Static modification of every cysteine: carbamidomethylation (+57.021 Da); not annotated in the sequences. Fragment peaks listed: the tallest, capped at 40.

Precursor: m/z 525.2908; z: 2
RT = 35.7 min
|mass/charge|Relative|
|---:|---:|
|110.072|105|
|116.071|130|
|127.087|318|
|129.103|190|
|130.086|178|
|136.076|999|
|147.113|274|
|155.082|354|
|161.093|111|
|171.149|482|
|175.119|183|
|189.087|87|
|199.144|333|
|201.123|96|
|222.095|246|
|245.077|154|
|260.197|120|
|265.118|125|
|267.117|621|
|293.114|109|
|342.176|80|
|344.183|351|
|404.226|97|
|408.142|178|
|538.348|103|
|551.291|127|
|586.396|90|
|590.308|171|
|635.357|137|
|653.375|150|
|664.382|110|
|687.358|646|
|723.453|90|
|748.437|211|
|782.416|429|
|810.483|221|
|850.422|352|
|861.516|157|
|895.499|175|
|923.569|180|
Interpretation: GPIEDILHR
How sure: confident
Formula: C46H76N14O14; Calculated monoisotopic mass: 1048.5665 Da; Precursor mass error: +0.5 ppm; Share of listed intensity explained: 21%; Backbone bonds with an ion: 5 of 8; Measured neutral mass: 1048.567 Da; Peptide ends: one end was not made by the enzyme; Residues whose order the peaks leave open: G1-P2, I6-H8
What each peak is:
| m/z | ion |
|---|---|
| 110.07 | immonium H |
| 127.09 | a2 |
| 155.08 | b2 |
| 175.12 | y1 |
| 538.35 | y4 |
| 635.36 | y5-H2O |
| 653.38 | y5 |
| 782.42 | y6 |
| 895.50 | y7 |

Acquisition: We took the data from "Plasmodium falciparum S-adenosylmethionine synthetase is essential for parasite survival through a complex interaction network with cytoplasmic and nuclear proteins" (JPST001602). The sample: organism: Plasmodium falciparum; strain: NF54; extract: streptavidin pull-down of biotinylated proteins; method: nanoLC-MS/MS Orbitrap Exploris 480 DDA positive mode. The sample was digested using trypsin. The method of fragmentation was HCD.